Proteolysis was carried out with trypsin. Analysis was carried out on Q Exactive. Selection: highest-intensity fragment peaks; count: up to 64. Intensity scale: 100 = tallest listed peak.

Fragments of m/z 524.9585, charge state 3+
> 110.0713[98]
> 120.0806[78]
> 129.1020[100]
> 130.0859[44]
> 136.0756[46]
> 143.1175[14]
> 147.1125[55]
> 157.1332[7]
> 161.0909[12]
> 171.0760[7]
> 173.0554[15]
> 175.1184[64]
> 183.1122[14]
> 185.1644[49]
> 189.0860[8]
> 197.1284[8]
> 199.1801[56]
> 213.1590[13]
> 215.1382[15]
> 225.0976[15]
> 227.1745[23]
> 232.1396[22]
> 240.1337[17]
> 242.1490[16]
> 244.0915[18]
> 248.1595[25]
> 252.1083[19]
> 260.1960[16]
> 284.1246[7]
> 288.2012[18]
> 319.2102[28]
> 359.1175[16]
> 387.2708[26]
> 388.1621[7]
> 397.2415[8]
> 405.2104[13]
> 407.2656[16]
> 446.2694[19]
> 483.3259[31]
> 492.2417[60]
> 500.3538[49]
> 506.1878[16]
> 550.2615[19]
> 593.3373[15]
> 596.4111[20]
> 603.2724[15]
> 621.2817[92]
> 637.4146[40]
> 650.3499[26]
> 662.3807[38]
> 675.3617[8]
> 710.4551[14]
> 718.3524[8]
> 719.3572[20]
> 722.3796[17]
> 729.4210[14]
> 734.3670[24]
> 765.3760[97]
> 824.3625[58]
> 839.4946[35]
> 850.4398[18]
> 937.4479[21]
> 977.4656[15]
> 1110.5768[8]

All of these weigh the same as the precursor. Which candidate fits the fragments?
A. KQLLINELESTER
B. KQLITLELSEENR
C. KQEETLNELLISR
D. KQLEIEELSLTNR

KQLLINELESTER, option A.

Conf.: 0.99
Fragment matches: 120.0806: b2-H2O^2; 175.1184: y1; 240.1337: b2-NH3; 405.2104: y3; 483.3259: b4; 492.2417: y4; 596.4111: b5; 603.2724: y5-H2O; 621.2817: y5; 650.3499: y11-NH3^2; 710.4551: b6; 734.3670: y6; 839.4946: b7